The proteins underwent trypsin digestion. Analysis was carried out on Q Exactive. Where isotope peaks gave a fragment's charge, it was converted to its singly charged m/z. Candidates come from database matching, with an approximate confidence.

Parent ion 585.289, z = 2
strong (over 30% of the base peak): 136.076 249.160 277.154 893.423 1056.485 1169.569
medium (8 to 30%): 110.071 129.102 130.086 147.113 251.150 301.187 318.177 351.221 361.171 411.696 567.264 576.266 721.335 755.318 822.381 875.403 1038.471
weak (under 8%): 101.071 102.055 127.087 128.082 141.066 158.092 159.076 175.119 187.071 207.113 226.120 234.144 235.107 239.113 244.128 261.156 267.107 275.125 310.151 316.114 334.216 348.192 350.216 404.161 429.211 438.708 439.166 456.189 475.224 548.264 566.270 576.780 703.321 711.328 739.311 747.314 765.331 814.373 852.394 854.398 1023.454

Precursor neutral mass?
1168.563 Da, from (m/z − 1.00728) × 2.

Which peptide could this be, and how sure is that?
LYATHHEGNK, 99%

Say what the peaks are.
893.423: y8; 249.160: a2; 136.076: immonium Y; 1169.569: prec; 1056.485: y9; 277.154: b2; 129.102: y1-H2O; 822.381: y7; 721.335: y6; 147.113: y1; 110.071: immonium H; 130.086: y1-NH3; 318.177: y3; 875.403: y8-H2O; 361.171: y6++; 411.696: y7++; 1038.471: y9-H2O; 187.071: int EG; 703.321: y6-H2O; 576.780: prec-NH3++; 348.192: b3; 207.113: int YA-CO; 102.055: immonium E; 235.107: int YA; 267.107: int HE; 429.211: y4-H2O; 159.076: int EG-CO; 275.125: int HH; 566.270: y5-H2O; 261.156: y2; 1023.454: b9; 310.151: int ATH; 852.394: b7; 244.128: y2-NH3; 239.113: int TH

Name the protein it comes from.
T-complex protein 1 subunit theta isoform X1 (cct8, A0ACD6B7F7), residues 467 to 476.

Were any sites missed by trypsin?
Missed cleavages: none.